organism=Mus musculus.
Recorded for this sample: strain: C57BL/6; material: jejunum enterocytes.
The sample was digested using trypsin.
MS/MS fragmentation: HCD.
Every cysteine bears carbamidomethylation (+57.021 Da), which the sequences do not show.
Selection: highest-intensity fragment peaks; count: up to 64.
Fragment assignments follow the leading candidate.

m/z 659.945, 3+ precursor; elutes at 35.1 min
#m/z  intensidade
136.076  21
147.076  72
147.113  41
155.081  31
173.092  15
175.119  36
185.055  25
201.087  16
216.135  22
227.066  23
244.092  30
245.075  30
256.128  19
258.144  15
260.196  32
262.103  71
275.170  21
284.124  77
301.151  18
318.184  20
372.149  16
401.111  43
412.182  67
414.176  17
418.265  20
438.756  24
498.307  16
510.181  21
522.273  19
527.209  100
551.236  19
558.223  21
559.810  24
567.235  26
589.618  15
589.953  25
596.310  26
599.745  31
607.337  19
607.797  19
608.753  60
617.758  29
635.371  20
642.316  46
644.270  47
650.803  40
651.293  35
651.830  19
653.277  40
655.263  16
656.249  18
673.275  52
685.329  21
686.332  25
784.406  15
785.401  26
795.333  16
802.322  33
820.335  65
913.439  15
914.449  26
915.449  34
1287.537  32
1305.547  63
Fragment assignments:
- y1, 147.076
- y2-H2O, 244.092
- y2-NH3, 245.075
- y2, 262.103
- PGE internal, 284.124
- y3-H2O, 372.149
- PGEQ internal, 412.182
- b3, 414.176
- PGEQD internal, 527.209
- b4, 551.236
- b10++, 567.235
- b11-H2O++, 608.753
- b11++, 617.758
- b12-H2O++, 644.270
- b12++, 653.277
- y6-H2O, 655.263
- y6-NH3, 656.249
- y6, 673.275
- b7-H2O, 802.322
- b7, 820.335
- b12-H2O, 1287.537
- b12, 1305.547
Proposed sequence: EFHHGPDPTDTAPGEQDQ (prob. 90%)
Chemical formula: C83H116N24O33
Source protein: Endoplasmic reticulum resident protein 44 (Erp44, Q9D1Q6)
Position in protein: 359-376
Species: Mus musculus
Neutral mass: 1976.813 Da
Cleavage: one end was not made by the enzyme
Residues whose order the peaks leave open: E1-H3, G5-D7, P8-D10, P13-Q16